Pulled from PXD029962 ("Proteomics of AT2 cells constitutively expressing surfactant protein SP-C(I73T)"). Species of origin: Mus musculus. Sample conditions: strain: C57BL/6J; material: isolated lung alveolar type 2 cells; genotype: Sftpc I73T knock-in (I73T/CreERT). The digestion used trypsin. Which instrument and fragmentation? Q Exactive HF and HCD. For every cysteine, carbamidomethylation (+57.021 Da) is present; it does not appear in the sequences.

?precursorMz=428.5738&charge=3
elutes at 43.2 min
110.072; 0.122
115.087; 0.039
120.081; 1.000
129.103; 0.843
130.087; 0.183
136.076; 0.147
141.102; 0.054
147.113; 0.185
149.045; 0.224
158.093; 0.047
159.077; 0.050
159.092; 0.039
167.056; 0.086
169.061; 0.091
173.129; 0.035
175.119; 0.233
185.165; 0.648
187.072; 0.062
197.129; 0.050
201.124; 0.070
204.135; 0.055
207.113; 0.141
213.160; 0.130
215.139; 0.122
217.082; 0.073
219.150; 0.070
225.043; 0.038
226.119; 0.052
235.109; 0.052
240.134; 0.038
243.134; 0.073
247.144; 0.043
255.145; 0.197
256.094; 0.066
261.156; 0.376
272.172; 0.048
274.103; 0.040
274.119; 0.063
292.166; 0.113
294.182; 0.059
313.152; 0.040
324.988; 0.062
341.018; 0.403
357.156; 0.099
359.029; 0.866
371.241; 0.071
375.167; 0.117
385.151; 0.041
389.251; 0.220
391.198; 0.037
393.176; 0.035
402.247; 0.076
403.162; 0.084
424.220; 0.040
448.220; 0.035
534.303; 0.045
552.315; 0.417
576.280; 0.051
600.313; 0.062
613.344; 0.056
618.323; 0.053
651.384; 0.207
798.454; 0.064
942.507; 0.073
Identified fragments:
- y1+ +K, 147.11
- y2+ +G, 204.14
- y3+ +G, 261.16
- y4+ +K, 389.25
- y5+ +Y, 552.32
- y6+ +V, 651.38
- y7+ +F, 798.45
- y9+ +GS, 942.51
- b2+ +VI, 213.16
- y1-H2O+, 129.10
- y1-NH3+, 130.09
- y4-H2O+, 371.24
- a2+, 185.17
- internal-EGS-H2O, 256.09
- internal-EGS, 274.10
- internal-GSFV, 391.20
- F immonium, 120.08
- Y immonium, 136.08
Interpretation: VIEGSFVYKGGK 99%
Modified residues: none; Formula: C60H94N14O17; Theoretical neutral mass: 1282.6921 Da; Error: +5.8 ppm; Intensity explained: 51%; Bond coverage: 9 of 11; Taxon: Mus musculus